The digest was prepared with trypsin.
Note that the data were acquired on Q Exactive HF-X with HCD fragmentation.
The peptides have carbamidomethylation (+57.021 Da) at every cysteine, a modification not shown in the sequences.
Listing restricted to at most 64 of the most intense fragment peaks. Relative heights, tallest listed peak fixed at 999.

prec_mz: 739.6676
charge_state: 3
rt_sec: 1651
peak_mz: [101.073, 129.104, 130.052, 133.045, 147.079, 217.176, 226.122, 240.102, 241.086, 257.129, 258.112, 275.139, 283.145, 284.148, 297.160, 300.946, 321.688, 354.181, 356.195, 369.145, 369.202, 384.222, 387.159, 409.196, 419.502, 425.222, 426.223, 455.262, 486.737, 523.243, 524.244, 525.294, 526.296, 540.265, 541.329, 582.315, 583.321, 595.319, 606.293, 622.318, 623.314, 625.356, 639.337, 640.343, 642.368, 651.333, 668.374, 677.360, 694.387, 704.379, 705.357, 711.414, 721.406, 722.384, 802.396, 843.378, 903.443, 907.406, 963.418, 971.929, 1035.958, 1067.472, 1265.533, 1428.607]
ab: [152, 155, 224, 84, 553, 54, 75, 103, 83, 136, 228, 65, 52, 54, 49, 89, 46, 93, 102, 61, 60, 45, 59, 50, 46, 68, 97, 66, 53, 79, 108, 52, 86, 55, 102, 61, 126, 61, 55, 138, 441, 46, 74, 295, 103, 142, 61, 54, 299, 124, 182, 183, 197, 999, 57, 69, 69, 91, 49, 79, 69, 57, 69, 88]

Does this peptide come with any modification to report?
None to report.

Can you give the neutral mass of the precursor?
Subtract 1.00728 from the m/z and multiply the result by 3: 2215.981 Da.

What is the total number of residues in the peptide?
It contains 18 residues.

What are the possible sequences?
* KGNQITCTSCDYKEQEQQ: very high

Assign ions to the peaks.
ion	m/z
Imm-Q	101.073
y1-NH3	130.052
Imm-C(cam)	133.045
y1	147.079
y2-H2O	257.129
y2-NH3	258.112
y2	275.139
b3-NH3	283.145
b6++	321.688
int NQI	356.195
y3-NH3	387.159
b9-H2O++	486.737
b6	642.368
b7	802.396
b14++	843.378
b8	903.443
b15++	907.406
b16-NH3++	963.418
b16++	971.929
b17++	1035.958
y8	1067.472
b11	1265.533
b12	1428.607

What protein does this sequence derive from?
DNA topoisomerase 1 (topA, A0A1D2KVS2, Brochothrix thermosphacta), residues 675 to 692.